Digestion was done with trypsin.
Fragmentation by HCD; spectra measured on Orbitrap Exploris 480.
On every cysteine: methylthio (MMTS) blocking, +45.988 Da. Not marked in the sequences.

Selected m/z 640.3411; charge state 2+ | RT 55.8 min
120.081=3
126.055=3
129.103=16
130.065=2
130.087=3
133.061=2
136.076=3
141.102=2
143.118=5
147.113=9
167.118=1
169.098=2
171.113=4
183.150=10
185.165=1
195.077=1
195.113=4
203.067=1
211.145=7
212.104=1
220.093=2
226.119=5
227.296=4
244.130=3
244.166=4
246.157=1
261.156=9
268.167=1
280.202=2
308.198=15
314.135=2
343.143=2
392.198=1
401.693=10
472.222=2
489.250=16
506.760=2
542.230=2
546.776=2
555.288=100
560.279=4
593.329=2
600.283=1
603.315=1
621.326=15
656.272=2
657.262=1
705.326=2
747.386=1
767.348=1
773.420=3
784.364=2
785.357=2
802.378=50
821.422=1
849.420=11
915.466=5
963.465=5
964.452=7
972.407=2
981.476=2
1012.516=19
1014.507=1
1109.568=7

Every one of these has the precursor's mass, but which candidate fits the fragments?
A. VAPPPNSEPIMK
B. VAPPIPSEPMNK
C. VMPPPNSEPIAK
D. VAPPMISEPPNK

The answer is B, VAPPIPSEPMNK. Matches (b and y ions) = 8 for A, 14 for B, 1 for C and 9 for D.

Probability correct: 99%
Matched peaks: 129.10 y1-H2O, 130.09 y1-NH3, 141.10 internal AP-CO, 143.12 a2, 147.11 y1, 167.12 internal PP-CO, 169.10 internal AP, 171.11 b2, 183.15 internal PI-CO, 195.11 internal PP, 211.15 internal PI, 244.13 y2-NH3, 261.16 y2, 268.17 b3, 308.20 internal PPI, 314.14 internal PSE, 343.14 internal PMN, 392.20 y3, 401.69 y7++, 472.22 y4-NH3, 489.25 y4, 506.76 y9++, 542.23 internal PSEPM, 546.78 y10-NH3++, 555.29 y10++, 600.28 y5-H2O, 621.33 internal PPIPSE, 656.27 internal PSEPMN, 705.33 y6, 773.42 b8-H2O, 784.36 y7-H2O, 785.36 y7-NH3, 802.38 y7, 915.47 y8, 1012.52 y9, 1109.57 y10